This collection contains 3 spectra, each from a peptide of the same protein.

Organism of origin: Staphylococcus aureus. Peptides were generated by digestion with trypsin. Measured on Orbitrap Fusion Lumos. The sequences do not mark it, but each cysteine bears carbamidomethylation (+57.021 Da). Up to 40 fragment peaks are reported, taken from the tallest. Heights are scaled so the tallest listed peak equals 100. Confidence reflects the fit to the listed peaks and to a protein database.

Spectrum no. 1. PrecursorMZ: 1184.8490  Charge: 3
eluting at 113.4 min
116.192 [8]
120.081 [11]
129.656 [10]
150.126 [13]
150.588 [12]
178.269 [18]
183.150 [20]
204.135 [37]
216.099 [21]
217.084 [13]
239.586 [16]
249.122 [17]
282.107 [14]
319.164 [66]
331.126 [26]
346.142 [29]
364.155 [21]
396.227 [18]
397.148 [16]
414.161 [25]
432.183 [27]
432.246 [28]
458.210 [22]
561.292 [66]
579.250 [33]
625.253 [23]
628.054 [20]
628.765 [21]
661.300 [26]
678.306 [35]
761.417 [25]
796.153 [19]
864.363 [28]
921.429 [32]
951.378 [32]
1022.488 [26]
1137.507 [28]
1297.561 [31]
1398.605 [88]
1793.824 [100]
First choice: SQDTFVPSICYNESMGPIQTCDTCTVEIDGK
Reliability: 0.99
Annotation:
120.081 → imm(F)
204.135 → y2
216.099 → b2
217.084 → int. DT
319.164 → y3
331.126 → b3
346.142 → int. DTF-H2O
364.155 → int. DTF
396.227 → int. GPIQ
414.161 → b4-H2O
432.183 → b4
432.246 → y4
458.210 → int. PSIC
561.292 → y5
579.250 → b5
661.300 → b6-NH3
678.306 → b6
761.417 → y7
921.429 → y8
1022.488 → y9
1137.507 → y10
1297.561 → y11
1398.605 → y12
1793.824 → y16

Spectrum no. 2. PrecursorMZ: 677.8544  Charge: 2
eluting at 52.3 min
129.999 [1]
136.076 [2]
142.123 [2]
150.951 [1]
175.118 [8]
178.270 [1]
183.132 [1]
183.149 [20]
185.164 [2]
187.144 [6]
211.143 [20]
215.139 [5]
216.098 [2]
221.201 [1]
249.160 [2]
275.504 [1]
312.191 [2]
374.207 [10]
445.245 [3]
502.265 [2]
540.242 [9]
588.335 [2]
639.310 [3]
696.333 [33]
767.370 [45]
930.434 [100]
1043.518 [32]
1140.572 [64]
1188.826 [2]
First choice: LTPLYAGVSYDR
Reliability: 0.99
Annotation:
136.076 → imm(Y)
175.118 → y1
183.149 → int. PL-CO
187.144 → a2
211.143 → int. PL
215.139 → b2
312.191 → b3
374.207 → int. PLY
445.245 → int. PLYA
502.265 → int. PLYAG
540.242 → y4
588.335 → b5
639.310 → y5
696.333 → y6
767.370 → y7
930.434 → y8
1043.518 → y9
1140.572 → y10

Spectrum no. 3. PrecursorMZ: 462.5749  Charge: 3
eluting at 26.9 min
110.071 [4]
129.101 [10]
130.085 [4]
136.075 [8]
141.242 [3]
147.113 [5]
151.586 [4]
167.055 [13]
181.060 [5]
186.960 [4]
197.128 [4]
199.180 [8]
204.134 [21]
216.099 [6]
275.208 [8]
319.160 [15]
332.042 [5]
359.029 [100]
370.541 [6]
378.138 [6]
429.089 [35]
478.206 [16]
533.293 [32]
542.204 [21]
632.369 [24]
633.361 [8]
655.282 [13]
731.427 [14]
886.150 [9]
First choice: M(+15.99)QEHLVVTLDGK
Reliability: 0.99
Annotation:
110.071 → imm(H)
129.101 → y1-H2O
130.085 → y1-NH3
147.113 → y1
204.134 → y2
319.160 → y3
478.206 → b4-CH4SO
533.293 → y5
542.204 → b4
632.369 → y6
655.282 → b5
731.427 → y7

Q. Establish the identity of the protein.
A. Putative formate dehydrogenase SAV2309 (SAV2309, Q931G2).

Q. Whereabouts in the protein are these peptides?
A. MQEHLVVTLDGK (1-12), SQDTFVPSICYNESMGPIQTCDTCTVEIDGK (28-58), LTPLYAGVSYDR (758-769).

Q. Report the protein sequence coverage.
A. Together they cover 55 out of 984 residues (6%).